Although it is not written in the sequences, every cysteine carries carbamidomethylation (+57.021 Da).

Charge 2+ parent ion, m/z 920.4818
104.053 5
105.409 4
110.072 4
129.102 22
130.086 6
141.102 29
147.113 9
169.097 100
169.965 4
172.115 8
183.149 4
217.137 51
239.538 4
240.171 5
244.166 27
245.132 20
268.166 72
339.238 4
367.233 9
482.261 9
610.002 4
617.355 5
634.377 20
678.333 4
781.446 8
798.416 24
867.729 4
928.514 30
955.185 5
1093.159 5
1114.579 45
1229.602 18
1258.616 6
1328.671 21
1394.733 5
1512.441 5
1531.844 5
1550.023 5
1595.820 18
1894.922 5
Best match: MIPAVVDGEFFPRHPK (99%)
Mods: none; Elemental formula: C86H130N22O21S; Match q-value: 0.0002; Order taken from the database: M1-I2, P3-V5, G8-E9, P12-H14
Ions assigned: internal PA 169.097, internal PAV 268.166, a2 217.137, y9 1114.579, y7 928.514, internal PA-CO 141.102, y2 244.166, y14++ 798.416, y1-H2O 129.102, y11 1328.671, b2 245.132, y5 634.377, y14 1595.820, y10 1229.602, internal PAVVD 482.261, internal PAVV 367.233, y1 147.113, y6 781.446, y1-NH3 130.086, immonium M 104.053, y5-NH3 617.355, immonium H 110.072

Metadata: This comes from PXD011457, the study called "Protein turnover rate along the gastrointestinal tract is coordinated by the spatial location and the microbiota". Material from Mus musculus was analysed. Conditions of this sample: fraction: SAX fraction pH 11. The peptides result from digestion with trypsin. Fragmentation used: HCD.